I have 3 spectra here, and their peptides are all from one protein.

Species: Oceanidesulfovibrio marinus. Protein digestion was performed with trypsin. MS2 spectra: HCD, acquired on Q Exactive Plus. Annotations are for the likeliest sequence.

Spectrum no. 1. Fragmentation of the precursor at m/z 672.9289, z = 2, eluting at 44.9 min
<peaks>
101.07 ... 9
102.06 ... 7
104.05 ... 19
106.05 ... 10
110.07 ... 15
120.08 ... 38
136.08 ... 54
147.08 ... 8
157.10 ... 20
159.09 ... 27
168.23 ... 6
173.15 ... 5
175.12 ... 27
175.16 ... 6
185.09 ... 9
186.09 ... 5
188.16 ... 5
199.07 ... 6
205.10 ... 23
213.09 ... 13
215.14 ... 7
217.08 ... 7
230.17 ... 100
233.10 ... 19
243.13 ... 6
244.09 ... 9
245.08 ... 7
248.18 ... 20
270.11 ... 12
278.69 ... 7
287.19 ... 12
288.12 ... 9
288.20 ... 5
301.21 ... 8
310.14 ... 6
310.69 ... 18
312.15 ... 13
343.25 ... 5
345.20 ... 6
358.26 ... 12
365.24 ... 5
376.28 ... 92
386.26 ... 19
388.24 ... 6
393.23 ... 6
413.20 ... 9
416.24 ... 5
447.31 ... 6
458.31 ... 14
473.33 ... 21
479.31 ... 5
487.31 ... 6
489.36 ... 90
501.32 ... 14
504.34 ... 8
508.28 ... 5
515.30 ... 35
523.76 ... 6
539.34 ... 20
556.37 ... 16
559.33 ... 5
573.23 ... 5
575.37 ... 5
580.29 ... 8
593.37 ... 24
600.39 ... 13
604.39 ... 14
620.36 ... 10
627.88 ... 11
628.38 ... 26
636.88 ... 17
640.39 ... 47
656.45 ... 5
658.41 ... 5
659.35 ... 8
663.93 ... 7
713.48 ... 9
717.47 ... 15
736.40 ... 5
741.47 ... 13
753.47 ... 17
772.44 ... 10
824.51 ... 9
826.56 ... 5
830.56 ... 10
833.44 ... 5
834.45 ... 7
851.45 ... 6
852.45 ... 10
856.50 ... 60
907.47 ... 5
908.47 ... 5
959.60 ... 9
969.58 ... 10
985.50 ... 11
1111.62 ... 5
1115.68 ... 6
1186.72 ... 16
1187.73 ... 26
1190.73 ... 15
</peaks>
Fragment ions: 376.28 is y1 +K(+229.16); 489.36 is y2 +I; 604.39 is y3 +D; 717.47 is y4 +L; 830.56 is y5 +I; 959.60 is y6 +E; 287.19 is b1 +(+229.16)-G; 386.26 is b2 +V; 515.30 is b3 +E; 628.38 is b4 +I; 741.47 is b5 +L; 856.50 is b6 +D; 969.58 is b7 +I; 358.26 is a2; 487.31 is a3; 600.39 is a4; 713.48 is a5; 663.93 is prec-H2O 2+; 102.06 is immonium E; 230.17 is cleaved tag
Proposed sequence: (+229.16)-GVEILDIK(+229.16)
How sure: 0.99
Alternatives: -

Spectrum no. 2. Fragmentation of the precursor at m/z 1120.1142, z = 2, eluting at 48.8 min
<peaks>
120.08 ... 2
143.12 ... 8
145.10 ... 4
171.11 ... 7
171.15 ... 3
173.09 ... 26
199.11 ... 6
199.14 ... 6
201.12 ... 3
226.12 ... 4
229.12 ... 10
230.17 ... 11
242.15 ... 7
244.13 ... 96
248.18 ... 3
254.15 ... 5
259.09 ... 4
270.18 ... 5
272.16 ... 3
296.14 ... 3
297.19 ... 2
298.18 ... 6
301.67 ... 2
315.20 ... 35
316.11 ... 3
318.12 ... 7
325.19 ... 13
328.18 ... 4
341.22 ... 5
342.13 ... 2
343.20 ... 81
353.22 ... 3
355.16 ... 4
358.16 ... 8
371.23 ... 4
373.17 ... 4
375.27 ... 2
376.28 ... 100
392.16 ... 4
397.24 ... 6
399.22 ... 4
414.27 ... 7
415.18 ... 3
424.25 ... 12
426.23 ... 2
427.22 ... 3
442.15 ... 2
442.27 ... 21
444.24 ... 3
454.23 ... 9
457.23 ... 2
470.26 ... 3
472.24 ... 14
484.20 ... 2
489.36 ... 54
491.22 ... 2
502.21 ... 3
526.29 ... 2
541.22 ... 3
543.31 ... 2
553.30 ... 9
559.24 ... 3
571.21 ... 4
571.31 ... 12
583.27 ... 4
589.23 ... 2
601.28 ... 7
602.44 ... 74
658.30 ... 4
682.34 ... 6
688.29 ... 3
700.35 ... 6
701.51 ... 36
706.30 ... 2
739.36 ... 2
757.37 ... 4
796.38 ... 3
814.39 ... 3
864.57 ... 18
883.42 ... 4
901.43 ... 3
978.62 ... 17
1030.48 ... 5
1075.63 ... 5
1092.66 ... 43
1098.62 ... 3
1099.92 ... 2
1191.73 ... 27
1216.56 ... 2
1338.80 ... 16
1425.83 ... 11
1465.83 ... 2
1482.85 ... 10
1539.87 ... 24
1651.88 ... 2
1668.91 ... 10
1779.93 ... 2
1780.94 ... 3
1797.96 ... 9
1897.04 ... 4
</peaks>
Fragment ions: 376.28 is y1 +K(+229.16); 489.36 is y2 +L; 602.44 is y3 +L; 701.51 is y4 +V; 864.57 is y5 +Y; 978.62 is y6 +N; 1092.66 is y7 +N; 1191.73 is y8 +V; 1338.80 is y9 +F; 1425.83 is y10 +S; 1482.85 is y11 +G; 1539.87 is y12 +G; 1668.91 is y13 +E; 1797.96 is y14 +E; 1897.04 is y15 +V; 173.09 is b2 +TA; 244.13 is b3 +A; 343.20 is b4 +V; 442.27 is b5 +V; 571.31 is b6 +E; 700.35 is b7 +E; 757.37 is b8 +G; 814.39 is b9 +G; 901.43 is b10 +S; 1075.63 is y7-NH3; 1465.83 is y11-NH3; 1651.88 is y13-NH3; 1779.93 is y14-H2O; 1780.94 is y14-NH3; 226.12 is b3-H2O; 325.19 is b4-H2O; 424.25 is b5-H2O; 553.30 is b6-H2O; 682.34 is b7-H2O; 739.36 is b8-H2O; 796.38 is b9-H2O; 883.42 is b10-H2O; 1030.48 is b11-H2O; 145.10 is a2; 315.20 is a4; 414.27 is a5; 543.31 is a6; 143.12 is int(AV-CO); 171.11 is int(AV); 171.15 is int(VV-CO); 199.14 is int(VV); 201.12 is int(VE-CO); 229.12 is int(VE); 242.15 is int(AAV); 259.09 is int(EE); 270.18 is int(AVV); 316.11 is int(EEG); 328.18 is int(VVE); 341.22 is int(AAVV); 358.16 is int(VEE); 392.16 is int(NNY); 399.22 is int(AVVE); 415.18 is int(VEEG); 457.23 is int(VVEE); 491.22 is int(VNNY); 120.08 is immonium F; 230.17 is cleaved tag
Proposed sequence: TAAVVEEGGSFVNNYVLLK(+229.16)
How sure: 0.99
Alternatives: -

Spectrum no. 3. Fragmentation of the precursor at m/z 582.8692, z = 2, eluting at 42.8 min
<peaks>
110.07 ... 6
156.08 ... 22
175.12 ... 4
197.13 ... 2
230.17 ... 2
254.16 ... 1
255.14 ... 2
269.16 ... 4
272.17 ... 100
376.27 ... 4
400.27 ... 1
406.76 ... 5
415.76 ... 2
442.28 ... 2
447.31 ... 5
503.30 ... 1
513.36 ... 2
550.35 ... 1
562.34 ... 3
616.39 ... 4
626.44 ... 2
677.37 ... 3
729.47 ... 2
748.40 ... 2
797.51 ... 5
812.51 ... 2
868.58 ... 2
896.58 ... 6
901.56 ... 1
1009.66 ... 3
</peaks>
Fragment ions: 156.08 is y1 +H; 269.16 is y2 +I; 400.27 is b2 +(+229.16)-GL; 513.36 is b3 +I; 626.44 is b4 +L; 797.51 is b7 +GGG; 896.58 is b8 +V; 1009.66 is b9 +I; 868.58 is a8; 110.07 is immonium H; 230.17 is cleaved tag
Proposed sequence: (+229.16)-GLILGGGVIH
How sure: 0.99
Alternatives: -

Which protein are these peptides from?
SufD family Fe-S cluster assembly protein (DQK91_11755, A0A6P1ZIQ2).

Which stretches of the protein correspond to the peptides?
GVEILDIK (68-75), TAAVVEEGGSFVNNYVLLK (201-219), GLILGGGVIH (302-311).

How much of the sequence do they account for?
Coverage: 37 of 388 residues, 10%.